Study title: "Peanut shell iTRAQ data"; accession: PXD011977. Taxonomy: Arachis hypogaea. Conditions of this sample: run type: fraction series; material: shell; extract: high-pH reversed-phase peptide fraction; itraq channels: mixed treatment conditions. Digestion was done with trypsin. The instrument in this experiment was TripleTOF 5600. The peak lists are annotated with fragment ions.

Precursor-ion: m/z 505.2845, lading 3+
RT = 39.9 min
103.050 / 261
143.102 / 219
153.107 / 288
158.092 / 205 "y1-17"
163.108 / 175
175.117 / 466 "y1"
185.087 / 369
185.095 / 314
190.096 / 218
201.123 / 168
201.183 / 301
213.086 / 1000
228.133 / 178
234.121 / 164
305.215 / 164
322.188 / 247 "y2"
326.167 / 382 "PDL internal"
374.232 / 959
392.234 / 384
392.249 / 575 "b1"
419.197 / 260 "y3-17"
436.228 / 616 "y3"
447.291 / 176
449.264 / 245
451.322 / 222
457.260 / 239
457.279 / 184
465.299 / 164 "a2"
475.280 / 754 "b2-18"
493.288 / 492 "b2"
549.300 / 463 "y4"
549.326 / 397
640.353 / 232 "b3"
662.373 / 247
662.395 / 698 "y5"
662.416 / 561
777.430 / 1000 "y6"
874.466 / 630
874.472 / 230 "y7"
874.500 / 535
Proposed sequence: (+304.21)-STFPDLLNFR
Estimated probability: 0.50
Close rivals: (+304.21)-STFPDLINFR, 0.50
Mass alone cannot separate the I and L versions.